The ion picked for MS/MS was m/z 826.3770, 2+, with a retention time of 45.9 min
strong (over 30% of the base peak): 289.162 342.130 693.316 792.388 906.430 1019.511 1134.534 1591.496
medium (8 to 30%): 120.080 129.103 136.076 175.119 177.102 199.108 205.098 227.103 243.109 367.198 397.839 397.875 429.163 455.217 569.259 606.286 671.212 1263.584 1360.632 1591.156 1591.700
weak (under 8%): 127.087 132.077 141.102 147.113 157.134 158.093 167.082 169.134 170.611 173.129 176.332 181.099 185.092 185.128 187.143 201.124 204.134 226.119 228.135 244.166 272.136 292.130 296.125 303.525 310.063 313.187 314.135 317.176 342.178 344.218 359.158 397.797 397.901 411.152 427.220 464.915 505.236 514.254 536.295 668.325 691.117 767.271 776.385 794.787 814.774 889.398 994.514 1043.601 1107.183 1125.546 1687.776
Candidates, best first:
1. GFSPEDINVSTTDNR (90%)
Modified residues: none; Monoisotopic mass: 1650.7485 Da; Precursor error: -5.5 ppm; Protein's organism: Schistosoma mansoni; Neutral mass: 1650.739 Da
Fragment assignments: 693.316 y6 | 906.430 y8 | 1134.534 y10 | 289.162 y2 | 792.388 y7 | 342.130 internal PED | 1019.511 y9 | 1360.632 y12 | 177.102 a2 | 120.080 Imm-F | 175.119 y1 | 606.286 y5 | 205.098 b2 | 429.163 internal SPED | 227.103 internal PE | 199.108 internal PE-CO | 455.217 internal PEDI | 569.259 internal PEDIN | 1263.584 y11 | 889.398 y8-NH3 | 668.325 internal PEDINV | 505.236 y4 | 296.125 internal SPE-H2O | 272.136 y2-NH3 | 228.135 internal IN | 185.092 internal SP | 167.082 internal SP-H2O | 292.130 b3 | 314.135 internal SPE | 158.093 y1-NH3

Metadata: Sample: Schistosoma mansoni. Sample details: material: esophageal fragment; time: adult, 45 days after mouse infection. Peptides were generated by digestion with trypsin.